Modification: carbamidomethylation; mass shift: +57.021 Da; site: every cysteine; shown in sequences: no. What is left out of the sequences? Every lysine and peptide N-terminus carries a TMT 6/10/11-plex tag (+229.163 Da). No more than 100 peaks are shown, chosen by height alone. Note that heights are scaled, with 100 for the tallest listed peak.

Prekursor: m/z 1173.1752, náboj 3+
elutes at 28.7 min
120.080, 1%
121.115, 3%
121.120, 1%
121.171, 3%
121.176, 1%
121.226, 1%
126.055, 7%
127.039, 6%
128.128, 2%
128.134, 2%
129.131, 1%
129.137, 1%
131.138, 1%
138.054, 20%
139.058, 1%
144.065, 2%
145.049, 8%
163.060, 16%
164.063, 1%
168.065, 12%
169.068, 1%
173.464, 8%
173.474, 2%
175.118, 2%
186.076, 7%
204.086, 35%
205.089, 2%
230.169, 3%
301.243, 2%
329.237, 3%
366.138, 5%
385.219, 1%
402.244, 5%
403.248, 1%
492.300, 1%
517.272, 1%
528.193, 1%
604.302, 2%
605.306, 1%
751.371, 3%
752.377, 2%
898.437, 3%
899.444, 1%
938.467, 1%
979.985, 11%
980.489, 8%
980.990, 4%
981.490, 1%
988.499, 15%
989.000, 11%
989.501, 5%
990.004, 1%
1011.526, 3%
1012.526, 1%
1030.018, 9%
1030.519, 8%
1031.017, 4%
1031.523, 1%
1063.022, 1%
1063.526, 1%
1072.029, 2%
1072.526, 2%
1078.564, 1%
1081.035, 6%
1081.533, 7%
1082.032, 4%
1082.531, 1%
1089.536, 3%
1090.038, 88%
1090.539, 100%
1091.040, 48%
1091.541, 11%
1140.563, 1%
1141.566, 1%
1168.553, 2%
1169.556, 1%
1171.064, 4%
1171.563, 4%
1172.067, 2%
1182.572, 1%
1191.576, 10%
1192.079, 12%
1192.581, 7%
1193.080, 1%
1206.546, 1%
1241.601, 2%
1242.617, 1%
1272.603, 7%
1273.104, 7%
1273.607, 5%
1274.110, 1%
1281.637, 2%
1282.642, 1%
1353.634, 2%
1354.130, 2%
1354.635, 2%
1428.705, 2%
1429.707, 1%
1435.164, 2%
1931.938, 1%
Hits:
  VYN[Glycan:HexNAc2Hex7]ETELFFSDNLR picked at isotope +1	90%
Modifications: an N-glycan of composition HexNAc2Hex7 on N3
Monoisotopic mass: 3515.5175 Da
Backbone bonds with an ion: 10 of 13
Source protein: Hydrolase-like protein (CTHT_0049390, G0SB94)
Protein's organism: Chaetomium thermophilum
Fragment matches: [(128.13, "tag reporter"), (128.13, "tag reporter"), (129.13, "tag reporter"), (129.14, "tag reporter"), (131.14, "tag reporter"), (138.05, "ox HexNAc fragment"), (139.06, "ox HexNAc fragment iso1"), (144.07, "ox HexNAc fragment"), (168.07, "ox HexNAc-2H2O"), (169.07, "ox HexNAc-2H2O iso1"), (175.12, "y1"), (186.08, "ox HexNAc-H2O"), (204.09, "ox HexNAc"), (205.09, "ox HexNAc iso1"), (230.17, "intact tag"), (301.24, "a1"), (329.24, "b1"), (366.14, "ox HexHexNAc"), (402.24, "y3"), (403.25, "y3 iso1"), (492.30, "b2"), (528.19, "ox Hex2HexNAc"), (604.30, "y5"), (605.31, "y5 iso1"), (751.37, "y6"), (752.38, "y6 iso1"), (898.44, "y7"), (899.44, "y7 iso1"), (988.50, "Y0++"), (989.00, "Y0++ iso1"), (989.50, "Y0++ iso2"), (990.00, "Y0++ iso3"), (1011.53, "y8"), (1012.53, "y8 iso1"), (1090.04, "Y1++"), (1090.54, "Y1++ iso1"), (1091.04, "Y1++ iso2"), (1091.54, "Y1++ iso3"), (1140.56, "y9"), (1141.57, "y9 iso1"), (1191.58, "Y2++"), (1192.08, "Y2++ iso1"), (1192.58, "Y2++ iso2"), (1193.08, "Y2++ iso3"), (1241.60, "y10"), (1272.60, "Y3++"), (1273.10, "Y3++ iso1"), (1273.61, "Y3++ iso2"), (1274.11, "Y3++ iso3"), (1353.63, "y11-NH3"), (1354.64, "y11-NH3 iso1")]

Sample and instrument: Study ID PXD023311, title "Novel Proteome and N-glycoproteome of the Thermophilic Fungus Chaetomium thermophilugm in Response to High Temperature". Sample species: Thermochaetoides thermophila. Conditions of this sample: strain: CGMCC 3.17990; material: mycelium; medium: CCM medium; time: 3 days growth; temperature: 30, 50 and 55 °C mixed in one TMT set; fraction: 13. The digesting enzyme was trypsin. Fragmentation by HCD; spectra measured on Q Exactive Plus.